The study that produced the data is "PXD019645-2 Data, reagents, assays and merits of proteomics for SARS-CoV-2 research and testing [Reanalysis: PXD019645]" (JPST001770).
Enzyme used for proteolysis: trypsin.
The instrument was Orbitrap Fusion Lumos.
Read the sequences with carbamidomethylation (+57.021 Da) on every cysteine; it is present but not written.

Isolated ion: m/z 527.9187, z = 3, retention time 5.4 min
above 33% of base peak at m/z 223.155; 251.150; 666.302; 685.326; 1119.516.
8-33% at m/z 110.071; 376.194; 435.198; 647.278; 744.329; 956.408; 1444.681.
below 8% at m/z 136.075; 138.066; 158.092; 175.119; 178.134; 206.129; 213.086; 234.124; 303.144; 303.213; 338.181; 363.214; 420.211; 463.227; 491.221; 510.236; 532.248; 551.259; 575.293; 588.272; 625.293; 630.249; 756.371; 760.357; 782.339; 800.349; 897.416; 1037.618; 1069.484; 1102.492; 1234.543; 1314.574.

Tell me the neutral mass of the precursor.
Evaluating 3 × (m/z − 1.00728) gives 1580.734 Da.

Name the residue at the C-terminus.
R = arginine.

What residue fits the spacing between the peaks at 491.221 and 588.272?
They sit 97.051 apart, and that matches proline (P) (residue mass 97.053).

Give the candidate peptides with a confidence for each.
1) HLPDYRDPPDGSGR | 99%

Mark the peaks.
y1 175.119 | y4 376.194 | y5 491.221 | y6 588.272 | y7 685.326 | y8 800.349 | y10 1119.516 | y11 1234.543 | y12^2 666.302 | y13 1444.681 | b2 251.150 | b4 463.227 | b7 897.416 | y1-17 158.092 | y8-18 782.339 | y10-17 1102.492 | y10-18^2 551.259 | y12-17 1314.574 | a2 223.155 | internal-PD 213.086 | internal-DYR 435.198 | internal-PDYR 532.248 | internal-PDYRD 647.278 | internal-PDYRDP 744.329 | immonium H 110.071 | immonium Y 136.075

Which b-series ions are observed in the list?
b2, b4 and b7.